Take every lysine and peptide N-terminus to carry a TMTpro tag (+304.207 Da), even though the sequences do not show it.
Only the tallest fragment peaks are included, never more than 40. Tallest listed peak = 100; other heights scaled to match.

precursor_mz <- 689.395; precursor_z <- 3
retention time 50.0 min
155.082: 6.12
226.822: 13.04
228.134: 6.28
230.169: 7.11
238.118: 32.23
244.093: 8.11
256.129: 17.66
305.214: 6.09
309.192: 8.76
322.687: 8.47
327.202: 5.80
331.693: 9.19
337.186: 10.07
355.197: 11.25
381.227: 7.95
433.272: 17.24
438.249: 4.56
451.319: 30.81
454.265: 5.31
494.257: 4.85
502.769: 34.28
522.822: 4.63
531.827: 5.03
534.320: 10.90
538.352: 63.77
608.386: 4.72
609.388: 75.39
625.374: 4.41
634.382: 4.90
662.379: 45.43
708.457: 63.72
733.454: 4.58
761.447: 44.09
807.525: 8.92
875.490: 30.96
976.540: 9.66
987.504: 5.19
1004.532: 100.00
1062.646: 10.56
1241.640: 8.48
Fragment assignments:
  451.319 y1 +K
  538.352 y2 +S
  609.388 y3 +A
  708.457 y4 +V
  807.525 y5 +V
  1062.646 y8 +PGT
  531.827 y8(2+)
  433.272 b1 +Q
  534.320 b2 +T
  662.379 b3 +Q
  761.447 b4 +V
  875.490 b5 +N
  1004.532 b6 +E
  522.822 y8-H2O(2+)
  987.504 b6-NH3
  1241.640 b9-H2O
  634.382 a3
  733.454 a4
  976.540 a6
  155.082 internal PG
  228.134 internal QV
  238.118 internal PGT-H2O
  244.093 internal NE
  256.129 internal PGT
  355.197 internal PGTV
  454.265 internal PGTVV
  305.214 whole tag
Peptide matches: {"QTQVNEPGTVVASK": "confident"}
Modified residues: only the fixed ones | Calculated monoisotopic mass: 2065.1665 Da | Explained intensity: 84% | Bonds covered: 11 of 13 | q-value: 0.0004 | Precursor neutral mass: 2065.163 Da

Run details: Proteolytic enzyme: trypsin. Acquisition instrument: Orbitrap Fusion Lumos.